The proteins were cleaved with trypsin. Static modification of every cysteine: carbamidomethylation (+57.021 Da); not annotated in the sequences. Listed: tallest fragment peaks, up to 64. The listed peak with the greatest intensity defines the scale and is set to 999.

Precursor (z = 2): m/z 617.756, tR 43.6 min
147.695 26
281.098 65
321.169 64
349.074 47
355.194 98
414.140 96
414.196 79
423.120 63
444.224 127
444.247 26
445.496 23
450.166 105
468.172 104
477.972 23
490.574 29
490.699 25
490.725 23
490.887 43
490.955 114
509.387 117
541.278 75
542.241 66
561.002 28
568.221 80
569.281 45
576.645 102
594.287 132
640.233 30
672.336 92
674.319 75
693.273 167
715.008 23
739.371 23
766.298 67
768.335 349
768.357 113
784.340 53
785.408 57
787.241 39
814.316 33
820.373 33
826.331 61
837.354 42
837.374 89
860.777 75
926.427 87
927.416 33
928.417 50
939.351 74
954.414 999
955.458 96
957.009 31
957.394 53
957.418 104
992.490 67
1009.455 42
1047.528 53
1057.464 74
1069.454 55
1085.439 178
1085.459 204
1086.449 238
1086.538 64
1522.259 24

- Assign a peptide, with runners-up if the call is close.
  * Y[Phospho]GIKPEWMM, probability 98%

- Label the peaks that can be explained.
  {"y2": 281.098, "b3": 414.140, "internal KPEW": 541.278, "b4": 542.241, "y5": 693.273, "b6": 768.335, "b7": 954.414, "a8": 1057.464, "b8": 1085.459}